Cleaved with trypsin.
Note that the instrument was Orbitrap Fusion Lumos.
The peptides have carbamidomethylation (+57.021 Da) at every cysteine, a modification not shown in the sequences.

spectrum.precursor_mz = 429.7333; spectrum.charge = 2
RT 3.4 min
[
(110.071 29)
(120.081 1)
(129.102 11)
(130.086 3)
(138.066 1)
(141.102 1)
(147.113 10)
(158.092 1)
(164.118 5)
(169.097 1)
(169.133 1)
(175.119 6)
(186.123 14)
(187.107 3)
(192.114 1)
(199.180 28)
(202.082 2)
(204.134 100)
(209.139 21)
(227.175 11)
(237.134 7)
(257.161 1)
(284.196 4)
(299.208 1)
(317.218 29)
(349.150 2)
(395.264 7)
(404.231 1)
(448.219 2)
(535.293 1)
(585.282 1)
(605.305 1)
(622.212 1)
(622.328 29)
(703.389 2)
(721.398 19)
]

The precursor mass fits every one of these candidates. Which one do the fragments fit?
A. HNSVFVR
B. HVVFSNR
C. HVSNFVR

C

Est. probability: 99%
Identified fragments:
110.071,imm H
120.081,imm F
158.092,y1-NH3
175.119,y1
209.139,a2
237.134,b2
257.161,y2-NH3
349.150,internal-SNF
404.231,y3-NH3
448.219,internal-VSNF
535.293,y4
585.282,b5
605.305,y5-NH3
622.328,y5
703.389,y6-H2O
721.398,y6